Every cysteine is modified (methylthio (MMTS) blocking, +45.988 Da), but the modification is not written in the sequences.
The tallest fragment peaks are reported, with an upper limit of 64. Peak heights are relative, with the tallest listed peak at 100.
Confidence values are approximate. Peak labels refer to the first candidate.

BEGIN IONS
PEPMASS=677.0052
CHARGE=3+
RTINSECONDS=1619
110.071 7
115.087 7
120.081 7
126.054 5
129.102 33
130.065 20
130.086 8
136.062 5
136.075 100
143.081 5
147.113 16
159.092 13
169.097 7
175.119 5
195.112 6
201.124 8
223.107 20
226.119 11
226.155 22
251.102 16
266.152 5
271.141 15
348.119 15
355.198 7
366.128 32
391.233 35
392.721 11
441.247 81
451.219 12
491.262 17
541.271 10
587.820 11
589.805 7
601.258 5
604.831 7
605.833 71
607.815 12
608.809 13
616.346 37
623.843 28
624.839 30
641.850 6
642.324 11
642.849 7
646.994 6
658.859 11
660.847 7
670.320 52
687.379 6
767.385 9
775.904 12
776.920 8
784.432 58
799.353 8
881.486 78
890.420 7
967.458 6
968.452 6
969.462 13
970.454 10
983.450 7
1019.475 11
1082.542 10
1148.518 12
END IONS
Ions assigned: 120.081 is Imm-F, 129.102 is y1-H2O, 130.086 is y1-NH3, 136.075 is Imm-Y, 147.113 is y1, 159.092 is Imm-W, 169.097 is int(PA), 195.112 is int(PP), 223.107 is a2, 226.119 is int(PQ), 226.155 is int(PK), 251.102 is b2, 266.152 is int(PPA), 348.119 is b3-H2O, 355.198 is int(PKE), 366.128 is b3, 391.233 is y3, 392.721 is y7^2, 441.247 is y8^2, 491.262 is int(PPAPQ), 589.805 is y10-H2O^2, 616.346 is y5, 670.320 is int(PKEWE), 687.379 is y6, 767.385 is y13-NH3^2, 775.904 is y13^2, 784.432 is y7, 881.486 is y8, 1019.475 is b8, 1148.518 is b9
Candidates, best first:
- YSDIPKEWEPPAPQPFK | 99%
PTMs: none; Formula: C97H137N21O27; Mass error: -2.7 ppm; Matched intensity: 65%; Backbone bonds with an ion: 10 of 16; Stretches of unproven order: Y1-S2, P5-W8, P13-Q14, P15-F16

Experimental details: Digested with trypsin. Data were collected with HCD fragmentation on Orbitrap Exploris 480.